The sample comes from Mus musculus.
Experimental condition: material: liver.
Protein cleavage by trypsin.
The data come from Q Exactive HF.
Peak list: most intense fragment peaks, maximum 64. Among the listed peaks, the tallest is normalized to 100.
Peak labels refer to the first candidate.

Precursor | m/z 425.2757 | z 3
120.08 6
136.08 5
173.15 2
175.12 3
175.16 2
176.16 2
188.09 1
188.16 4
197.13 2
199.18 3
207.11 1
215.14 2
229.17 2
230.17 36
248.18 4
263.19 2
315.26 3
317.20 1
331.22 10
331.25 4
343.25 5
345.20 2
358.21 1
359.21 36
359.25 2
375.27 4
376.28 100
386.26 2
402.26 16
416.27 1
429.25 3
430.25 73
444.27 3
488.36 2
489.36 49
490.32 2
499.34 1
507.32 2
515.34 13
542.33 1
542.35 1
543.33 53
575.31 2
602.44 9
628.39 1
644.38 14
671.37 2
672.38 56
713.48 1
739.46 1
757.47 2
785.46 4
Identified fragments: 230.17 = tag ion; 331.22 = a1; 359.21 = b1; 359.25 = y1-NH3; 376.28 = y1; 402.26 = a2; 430.25 = b2; 489.36 = y2; 515.34 = a3; 543.33 = b3; 602.44 = y3; 644.38 = a4; 672.38 = b4; 713.48 = y4-H2O; 757.47 = a5; 785.46 = b5
Top hit: (tmt)-EALELLK(tmt)
Confidence: high
Also possible: (tmt)-EALELIK(tmt) (very low)
The sequence fits with Ile and with Leu.
Modified residues: a TMT 6/10/11-plex tag on the N-terminus and a TMT 6/10/11-plex tag on K7
Chemical formula: C53[13C]8H106N10[15N]2O16
Calculated monoisotopic mass: 1272.8059 Da
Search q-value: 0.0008
Stretches of unproven order: none